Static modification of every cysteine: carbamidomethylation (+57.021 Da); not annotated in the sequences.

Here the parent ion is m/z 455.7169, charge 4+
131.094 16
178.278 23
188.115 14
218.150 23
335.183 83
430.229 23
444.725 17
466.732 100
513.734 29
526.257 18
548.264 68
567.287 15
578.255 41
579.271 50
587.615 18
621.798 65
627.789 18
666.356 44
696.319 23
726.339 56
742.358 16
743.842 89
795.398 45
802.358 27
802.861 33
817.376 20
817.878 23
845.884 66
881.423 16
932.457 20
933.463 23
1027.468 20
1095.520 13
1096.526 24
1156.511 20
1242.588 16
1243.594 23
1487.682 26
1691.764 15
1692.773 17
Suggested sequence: ISDPHVEHYFM(ox)PFGK (99%)
Calculated monoisotopic mass: 1818.8399 Da; Error: -0.8 ppm; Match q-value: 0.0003; Protein match: Beta-1,4 N-acetylgalactosaminyltransferase 1 (B4galnt1, Q09200)
Assigned peaks:
c8^2: 466.732
c12^2: 743.842
z3: 335.183
c9^2: 548.264
c14^2: 845.884
c10^2: 621.798
z6: 726.339
z5: 579.271
c7: 795.398
c6: 666.356
z9^2: 578.255
z13^2+i: 802.861
z8^2: 513.734
z13^2: 802.358
c8+i: 933.463
z11^2: 696.319
c10+i: 1243.594
c4: 430.229
c13^2+i: 817.878
c2: 218.150
z8+1: 1027.468
c8: 932.457
c13^2: 817.376
z9+1: 1156.511
z10^2: 627.789
z1: 131.094
y6: 742.358
c10: 1242.588
c5: 567.287
z2: 188.115
c9: 1095.520

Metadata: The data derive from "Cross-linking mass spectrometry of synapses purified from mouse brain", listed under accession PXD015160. Origin (species): Mus musculus. Sample details: material: hippocampal synaptosomes; treatment: DSSO cross-linking. Protease for the digest: trypsin. The peptide ions were fragmented by ETD; the mass spectrometer was LTQ Orbitrap.